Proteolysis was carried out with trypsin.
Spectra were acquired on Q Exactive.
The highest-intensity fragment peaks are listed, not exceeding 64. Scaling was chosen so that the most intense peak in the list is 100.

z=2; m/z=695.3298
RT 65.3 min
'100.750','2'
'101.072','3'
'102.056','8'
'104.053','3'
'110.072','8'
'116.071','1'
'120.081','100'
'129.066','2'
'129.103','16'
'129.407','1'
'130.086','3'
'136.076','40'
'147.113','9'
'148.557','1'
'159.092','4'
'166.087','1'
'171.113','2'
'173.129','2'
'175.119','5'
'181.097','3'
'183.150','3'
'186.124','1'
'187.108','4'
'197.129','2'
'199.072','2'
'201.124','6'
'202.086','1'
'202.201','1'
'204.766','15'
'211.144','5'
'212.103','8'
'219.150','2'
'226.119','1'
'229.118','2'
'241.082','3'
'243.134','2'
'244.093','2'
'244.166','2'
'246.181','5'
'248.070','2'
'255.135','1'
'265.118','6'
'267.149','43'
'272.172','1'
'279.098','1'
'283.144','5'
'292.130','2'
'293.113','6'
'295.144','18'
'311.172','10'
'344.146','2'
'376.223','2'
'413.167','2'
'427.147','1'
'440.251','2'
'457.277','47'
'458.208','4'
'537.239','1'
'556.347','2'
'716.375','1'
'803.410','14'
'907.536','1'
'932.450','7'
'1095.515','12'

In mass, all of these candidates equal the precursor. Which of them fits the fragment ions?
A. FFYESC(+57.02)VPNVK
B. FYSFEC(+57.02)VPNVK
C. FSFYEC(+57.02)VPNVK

Option A. Looking at matched b and y ions, we get 10 for A, 5 for B and 5 for C.

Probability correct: 99%
Peak identities: {"immonium E": 102.056, "immonium F": 120.081, "y1-H2O+": 129.103, "y1-NH3+": 130.086, "immonium Y": 136.076, "y1+": 147.113, "internal VP": 197.129, "internal PN": 212.103, "y2+": 246.181, "internal SC(+57.02)": 248.070, "internal YE-CO": 265.118, "a2+": 267.149, "internal YE": 293.113, "b2+": 295.144, "internal VPN": 311.172, "y4-NH3+": 440.251, "y4+": 457.277, "b3+": 458.208, "y5+": 556.347, "y6+": 716.375, "y7+": 803.410, "y8+": 932.450, "y9+": 1095.515}